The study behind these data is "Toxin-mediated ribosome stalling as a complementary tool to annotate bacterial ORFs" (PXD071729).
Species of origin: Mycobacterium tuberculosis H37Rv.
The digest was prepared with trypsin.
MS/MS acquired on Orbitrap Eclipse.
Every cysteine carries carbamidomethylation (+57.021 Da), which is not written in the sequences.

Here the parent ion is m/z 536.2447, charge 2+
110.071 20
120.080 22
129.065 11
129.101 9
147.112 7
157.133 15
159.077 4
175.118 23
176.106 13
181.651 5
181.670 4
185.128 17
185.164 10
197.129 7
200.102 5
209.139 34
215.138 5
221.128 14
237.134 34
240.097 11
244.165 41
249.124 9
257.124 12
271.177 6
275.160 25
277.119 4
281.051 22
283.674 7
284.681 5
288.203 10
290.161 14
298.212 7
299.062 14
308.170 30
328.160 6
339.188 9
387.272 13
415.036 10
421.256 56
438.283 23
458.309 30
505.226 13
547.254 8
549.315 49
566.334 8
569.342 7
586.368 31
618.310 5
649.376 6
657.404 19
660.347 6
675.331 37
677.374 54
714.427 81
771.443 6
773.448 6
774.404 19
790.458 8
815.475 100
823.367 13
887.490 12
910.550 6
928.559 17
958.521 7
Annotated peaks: 147.112 -> y1 +K; 244.165 -> y2 +P; 547.254 -> y5 +MGD; 823.367 -> y7 +FE; 249.124 -> b2 +FT; 129.101 -> y1-H2O; 221.128 -> a2; 120.080 -> Imm-F
Assignment: FTFEMGDPK, probability 90%
Theoretical neutral mass: 1070.4743 Da
Backbone bonds with an ion: 4 of 8
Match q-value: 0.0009
Source protein: Bifunctional (p)ppGpp synthase/hydrolase RelA (relA, P9WHG9)
Position in protein: 705-713
Organism: Mycobacterium tuberculosis
Neutral mass: 1070.475 Da
Residues the ladder does not order: F1-T2, F3-E4, M5-D7
Likely also present: HVALQQLTGAQAVIR (3+), giving 175.118 -> y1; 237.134 -> b2; 288.203 -> y2; 308.170 -> b3; 387.272 -> y3; 421.256 -> b4; 458.309 -> y4; 549.315 -> b5; 586.368 -> y5; 657.404 -> y6; 677.374 -> b6; 714.427 -> y7; 790.458 -> b7; 815.475 -> y8; 928.559 -> y9